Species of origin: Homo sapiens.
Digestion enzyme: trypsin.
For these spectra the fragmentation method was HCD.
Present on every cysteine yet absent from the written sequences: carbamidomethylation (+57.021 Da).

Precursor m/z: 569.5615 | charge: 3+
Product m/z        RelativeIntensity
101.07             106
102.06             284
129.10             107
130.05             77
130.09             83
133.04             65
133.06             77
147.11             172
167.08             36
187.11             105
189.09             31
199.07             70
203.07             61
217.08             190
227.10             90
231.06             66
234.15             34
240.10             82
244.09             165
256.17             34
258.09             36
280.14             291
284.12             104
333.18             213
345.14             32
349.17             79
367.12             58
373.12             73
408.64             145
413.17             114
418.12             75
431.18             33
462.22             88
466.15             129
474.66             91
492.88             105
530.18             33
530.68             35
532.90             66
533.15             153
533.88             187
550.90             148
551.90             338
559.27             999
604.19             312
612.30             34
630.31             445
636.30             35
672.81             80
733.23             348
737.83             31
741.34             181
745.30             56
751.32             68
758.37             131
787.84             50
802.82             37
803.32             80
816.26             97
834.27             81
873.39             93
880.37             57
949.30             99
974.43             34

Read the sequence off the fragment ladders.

Charge 3+ and m/z 569.5615 put the neutral mass of the precursor at 1705.663 Da.

y series from the C-terminal end, starting value H2O + H+ (19.018):
y1 147.11: +128.09 = K
y ion 333.18: +186.07 = a gap that may be W, or A + D, or E + G (this step gives no order)
y ion 462.22: +129.04 = E
y ion 559.27: +97.05 = P
y ion 630.31: +71.04 = A
y ion 758.37: +128.06 = Q
y ion 873.39: +115.02 = D
y ion 974.43: +101.04 = T
Delta (MH+ - last y): 732.24 = a stretch of undetermined residues

b series from the N-terminal end, starting value H+ (1.007):
b2 258.09: +257.08 = a gap that may be C(+57.02) + P, or E + Q (this step gives no order)
b3 418.12: +160.03 = C(+57.02)
b4 533.15: +115.03 = D
b5 604.19: +71.04 = A
b6 733.23: +129.04 = E
b7 834.27: +101.04 = T
b8 949.30: +115.03 = D

Partial sequence: [257.08]CDAETDQAPE[186.07]K.

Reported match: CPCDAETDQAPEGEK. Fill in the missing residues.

C(+57.02)P weighs 257.083, for the gap of 257.08.
GE weighs 186.064, for the gap of 186.07.
Calculated mass 1705.656 Da; observed 1705.663 Da.

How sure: near certain, 98%
Explained peaks: immonium Q 101.07, immonium E 102.06, y1-H2O 129.10, y1-NH3 130.09, a1 133.04, y1 147.11, TD-CO internal 189.09, TD-H2O internal 199.07, TD internal 217.08, PE internal 227.10, DQ internal 244.09, b2 258.09, y5^2 280.14, PEG internal 284.12, y3 333.18, TDQ internal 345.14, PCD internal 373.12, PEGE internal 413.17, b3 418.12, y4 462.22, b4 533.15, y5 559.27, b5 604.19, y6-H2O 612.30, y6 630.31, b6 733.23, y7-NH3 741.34, y7 758.37, b7-H2O 816.26, b7 834.27, y8 873.39, b8 949.30, y9 974.43